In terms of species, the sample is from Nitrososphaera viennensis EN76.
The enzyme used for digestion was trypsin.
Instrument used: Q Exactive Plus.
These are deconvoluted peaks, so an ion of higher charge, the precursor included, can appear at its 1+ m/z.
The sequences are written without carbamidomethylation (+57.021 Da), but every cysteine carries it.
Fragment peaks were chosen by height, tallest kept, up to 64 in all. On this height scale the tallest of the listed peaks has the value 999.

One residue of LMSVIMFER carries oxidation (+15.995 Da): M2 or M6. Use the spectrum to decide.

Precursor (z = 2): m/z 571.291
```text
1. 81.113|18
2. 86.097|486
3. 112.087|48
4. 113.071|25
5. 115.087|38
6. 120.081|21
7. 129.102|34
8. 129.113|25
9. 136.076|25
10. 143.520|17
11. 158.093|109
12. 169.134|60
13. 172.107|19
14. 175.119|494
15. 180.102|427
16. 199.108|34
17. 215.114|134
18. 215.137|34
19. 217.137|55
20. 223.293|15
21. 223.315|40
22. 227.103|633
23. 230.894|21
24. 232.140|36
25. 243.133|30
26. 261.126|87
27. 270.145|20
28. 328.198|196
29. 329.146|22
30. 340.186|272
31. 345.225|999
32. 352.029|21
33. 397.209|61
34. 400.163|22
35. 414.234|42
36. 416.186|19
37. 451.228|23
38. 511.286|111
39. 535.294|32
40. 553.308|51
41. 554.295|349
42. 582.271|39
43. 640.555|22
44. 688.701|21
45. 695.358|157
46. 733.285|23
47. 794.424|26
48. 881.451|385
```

Ion(s) b2 at 261.126, y5 at 695.358 and y7 at 881.451: match for M2, no match for M6. The modified residue is M2: LM[+15.9949]SVIMFER.

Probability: 0.99
Peaks accounted for: immonium L/I at 86.097 | immonium R-NH3 at 112.087 | immonium F at 120.081 | immonium R at 129.113 | y1-NH3 at 158.093 | y1 at 175.119 | b2 at 261.126 | y3 at 451.228 | y4 at 582.271 | y5 at 695.358 | y6 at 794.424 | y7 at 881.451